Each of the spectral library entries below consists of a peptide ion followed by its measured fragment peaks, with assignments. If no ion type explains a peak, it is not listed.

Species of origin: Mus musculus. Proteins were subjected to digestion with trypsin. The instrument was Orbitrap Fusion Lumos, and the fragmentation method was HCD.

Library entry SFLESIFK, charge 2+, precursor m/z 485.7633
120.080	13	imm F
129.101	4	y1-H2O
130.085	2	y1-NH3
147.112	6	y1
207.112	100	a2
215.137	2	int. LE-CO
235.106	15	b2
243.133	6	int. LE
276.170	2	y2-H2O
294.180	20	y2
312.154	11	int. LES-H2O
330.164	14	int. LES
330.180	2	b3-H2O
348.190	3	b3
407.265	4	y3
443.250	2	int. LESI
494.295	14	y4
605.326	4	y5-H2O
623.338	16	y5
736.421	41	y6
Conf.: almost certain